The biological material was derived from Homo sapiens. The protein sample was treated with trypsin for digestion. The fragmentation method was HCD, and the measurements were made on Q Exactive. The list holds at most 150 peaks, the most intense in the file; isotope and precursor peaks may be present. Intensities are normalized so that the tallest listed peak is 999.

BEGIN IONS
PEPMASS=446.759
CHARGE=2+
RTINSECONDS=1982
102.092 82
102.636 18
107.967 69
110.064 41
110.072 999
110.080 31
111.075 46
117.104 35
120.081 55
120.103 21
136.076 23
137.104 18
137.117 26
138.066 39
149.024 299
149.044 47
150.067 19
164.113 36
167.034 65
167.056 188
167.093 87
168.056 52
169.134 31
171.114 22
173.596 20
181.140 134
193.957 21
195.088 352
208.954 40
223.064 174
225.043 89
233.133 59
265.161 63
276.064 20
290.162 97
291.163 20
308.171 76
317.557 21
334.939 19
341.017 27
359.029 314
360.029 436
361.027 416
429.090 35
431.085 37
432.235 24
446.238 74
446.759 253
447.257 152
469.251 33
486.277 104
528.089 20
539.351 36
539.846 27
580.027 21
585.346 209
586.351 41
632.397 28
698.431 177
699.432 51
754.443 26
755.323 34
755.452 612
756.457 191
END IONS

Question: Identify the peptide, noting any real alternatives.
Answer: HGIVGFTR(+6.02)
P(correct): 99%

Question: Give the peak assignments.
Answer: y1 at 181.14; y4 at 486.28; y5 at 585.35; y6 at 698.43; y7 at 755.45; b2 at 195.09; b3 at 308.17; y1-NH3 at 164.11; y2-NH3 at 265.16; y4-NH3 at 469.25; b3-H2O at 290.16; a2 at 167.09; p^2+ at 446.76; int GI at 171.11; immonium H at 110.07; immonium F at 120.08; immonium H M+1 at 111.08; b3-H2O M+1 at 291.16; p^2+ M+1 at 447.26; y5 M+1 at 586.35; y6 M+1 at 699.43; y7 M+1 at 756.46

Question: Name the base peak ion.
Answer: At m/z 110.072 the ion is immonium H, which denotes the immonium ion of histidine.